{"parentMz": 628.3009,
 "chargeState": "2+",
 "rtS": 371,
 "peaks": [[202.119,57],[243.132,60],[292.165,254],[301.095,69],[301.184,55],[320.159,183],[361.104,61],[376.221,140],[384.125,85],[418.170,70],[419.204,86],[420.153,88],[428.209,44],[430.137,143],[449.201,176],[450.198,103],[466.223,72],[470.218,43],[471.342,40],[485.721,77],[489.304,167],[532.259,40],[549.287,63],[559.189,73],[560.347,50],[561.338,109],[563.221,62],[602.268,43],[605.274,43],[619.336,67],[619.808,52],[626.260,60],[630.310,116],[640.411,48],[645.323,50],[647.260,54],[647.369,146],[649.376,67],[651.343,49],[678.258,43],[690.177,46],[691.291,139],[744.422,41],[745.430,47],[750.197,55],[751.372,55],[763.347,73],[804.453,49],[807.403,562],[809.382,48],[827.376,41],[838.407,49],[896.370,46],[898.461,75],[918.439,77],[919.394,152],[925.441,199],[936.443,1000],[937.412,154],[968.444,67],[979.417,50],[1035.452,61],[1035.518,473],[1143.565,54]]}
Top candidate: [Carbamidomethyl]-YVEC[Carbamidomethyl]SALTQK (prob. 85%)
Chemical formula: C53H86N14O19S
Precursor mass error: -3.3 ppm
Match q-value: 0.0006
Ion assignments: 376.221 = y3 +TQK, 489.304 = y4 +L, 560.347 = y5 +A, 647.369 = y6 +S, 807.403 = y7 +C[Carbamidomethyl], 936.443 = y8 +E, 1035.518 = y9 +V, 320.159 = b2 +[Carbamidomethyl]-YV, 449.201 = b3 +E, 918.439 = y8-H2O, 678.258 = b5-H2O, 292.165 = a2

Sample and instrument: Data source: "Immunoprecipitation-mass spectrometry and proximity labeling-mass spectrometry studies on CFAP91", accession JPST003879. Sample species: Mus musculus. The study asks which proteins interact with or lie close to the radial spoke 3 protein CFAP91 in mouse testis and sperm. Testis lysates from wild-type mice and from Cfap91 knockout mice rescued with a CFAP91-BioID2-3xFLAG transgene were immunoprecipitated with anti-FLAG. Sperm from the same genotypes were biotin-labelled and streptavidin pull-downs were analysed by LC-MS/MS. Experimental condition: method: nanoLC-MS/MS, timsTOF Pro. Peptides were generated by digestion with trypsin.